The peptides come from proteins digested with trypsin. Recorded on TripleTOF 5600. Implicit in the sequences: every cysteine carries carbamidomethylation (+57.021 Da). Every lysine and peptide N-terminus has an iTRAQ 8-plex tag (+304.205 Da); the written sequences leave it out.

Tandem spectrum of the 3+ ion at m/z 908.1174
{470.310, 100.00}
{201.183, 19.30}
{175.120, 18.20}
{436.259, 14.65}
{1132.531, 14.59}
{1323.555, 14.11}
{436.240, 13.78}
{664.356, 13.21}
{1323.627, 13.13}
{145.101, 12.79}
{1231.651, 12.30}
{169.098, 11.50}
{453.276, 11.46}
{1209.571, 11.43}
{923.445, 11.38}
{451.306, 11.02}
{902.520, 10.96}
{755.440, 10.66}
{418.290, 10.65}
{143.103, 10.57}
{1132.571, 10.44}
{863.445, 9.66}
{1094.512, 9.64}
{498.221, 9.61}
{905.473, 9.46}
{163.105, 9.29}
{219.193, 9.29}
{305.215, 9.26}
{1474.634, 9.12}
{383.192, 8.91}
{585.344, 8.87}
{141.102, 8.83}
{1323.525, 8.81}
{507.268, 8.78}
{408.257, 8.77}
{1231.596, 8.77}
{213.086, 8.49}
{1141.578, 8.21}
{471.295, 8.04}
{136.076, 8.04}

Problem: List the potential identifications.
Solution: MLDDGSGNDNPAVDDFAVDPVVR, probability 0.99

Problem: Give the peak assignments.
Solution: y4 (470.310), y1 (175.120), b1 (436.259), b10 (1323.555), b3 (664.356), y11 (1231.651), int PA (169.098), y4-NH3 (453.276), b6 (923.445), y8 (902.520), y7 (755.440), y10 (1132.571), b8 (1094.512), int PAVDD (498.221), tag ion (305.215), b12-NH3 (1474.634), int PAVD (383.192), y5 (585.344), int PA-CO (141.102), a1 (408.257), int DP (213.086)

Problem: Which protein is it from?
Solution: Actin-related protein 7 (Ahy_A08g040381, A0A445BZ10), residues 66 to 88 (shared; other genes: 1).

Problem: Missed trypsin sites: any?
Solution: No missed cleavages.

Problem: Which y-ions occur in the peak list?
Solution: y1, y4, y5, y7, y8, y10 and y11.